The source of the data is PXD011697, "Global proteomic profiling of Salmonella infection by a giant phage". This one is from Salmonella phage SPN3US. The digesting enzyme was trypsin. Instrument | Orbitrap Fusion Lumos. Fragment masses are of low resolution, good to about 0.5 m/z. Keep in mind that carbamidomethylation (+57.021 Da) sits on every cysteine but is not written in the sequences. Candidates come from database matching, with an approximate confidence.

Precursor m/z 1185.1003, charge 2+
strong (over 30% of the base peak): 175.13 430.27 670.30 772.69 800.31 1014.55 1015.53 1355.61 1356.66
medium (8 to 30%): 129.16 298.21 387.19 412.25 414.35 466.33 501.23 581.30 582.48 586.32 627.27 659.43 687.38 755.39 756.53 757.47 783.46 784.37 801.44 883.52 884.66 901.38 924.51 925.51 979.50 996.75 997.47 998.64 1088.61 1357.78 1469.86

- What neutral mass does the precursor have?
  Multiplying (m/z − 1.00728) by 2 gives a neutral mass of 2368.186 Da.

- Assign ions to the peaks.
  175.13 y1 +R
430.27 y4 +AAI
756.53 y6 +YY
924.51 y8 +PA
1355.61 y12
387.19 b3 +KEE
501.23 b4 +N
687.38 b5 +W
800.31 b6 +L
901.38 b7 +T
1014.55 b8 +L
412.25 y4-H2O
670.30 b5-NH3
783.46 b6-NH3
883.52 b7-H2O
997.47 b8-NH3
659.43 a5
801.44 b6 13C
925.51 y8 13C
998.64 b8-NH3 13C

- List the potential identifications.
  KEENWLTLPGNYPAYYAAIR (almost certain, 99%)

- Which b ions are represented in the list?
  b3, b4, b5, b6, b7 and b8.

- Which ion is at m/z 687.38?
  You are looking at b5 at m/z 687.38, which corresponds to the first 5 residues (KEENW), charge 1+.

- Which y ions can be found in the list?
  y1, y4, y6, y8 and y12.

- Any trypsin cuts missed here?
  Total missed: 1 (after K1).